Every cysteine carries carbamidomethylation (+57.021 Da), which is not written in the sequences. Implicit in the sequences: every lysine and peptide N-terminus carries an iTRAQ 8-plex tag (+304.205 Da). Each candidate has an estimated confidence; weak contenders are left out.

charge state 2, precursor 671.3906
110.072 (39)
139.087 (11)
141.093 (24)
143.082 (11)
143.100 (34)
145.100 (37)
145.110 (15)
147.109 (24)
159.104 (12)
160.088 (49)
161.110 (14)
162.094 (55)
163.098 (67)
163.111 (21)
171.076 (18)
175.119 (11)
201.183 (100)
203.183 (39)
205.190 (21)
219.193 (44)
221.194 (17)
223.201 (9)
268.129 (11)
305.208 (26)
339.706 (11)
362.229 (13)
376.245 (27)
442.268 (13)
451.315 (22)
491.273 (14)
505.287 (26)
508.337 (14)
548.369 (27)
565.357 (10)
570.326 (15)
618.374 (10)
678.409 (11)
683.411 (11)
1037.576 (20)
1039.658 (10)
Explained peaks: y1 +K = 451.315, y2 +G = 508.337, b1 +A = 376.245, b2 +E = 505.287, b3 +L = 618.374, cleaved tag = 305.208
Likeliest peptide: AELSEGK [highly likely]
Mods: only the fixed ones; Molecular formula: C44[13C]14H100N14[15N]2O19; Calculated monoisotopic mass: 1340.7761 Da; Precursor error: -7.0 ppm; Share of listed intensity explained: 13%; Cleavages seen: 5 of 6; Precursor neutral mass: 1340.767 Da; Stretches of unproven order: S4-E5

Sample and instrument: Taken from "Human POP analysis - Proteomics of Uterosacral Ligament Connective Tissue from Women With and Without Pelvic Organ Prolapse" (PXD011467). Taxon: Homo sapiens. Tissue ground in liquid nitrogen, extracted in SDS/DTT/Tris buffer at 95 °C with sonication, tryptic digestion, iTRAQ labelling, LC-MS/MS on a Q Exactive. Digested with trypsin. Instrument of acquisition: Q Exactive.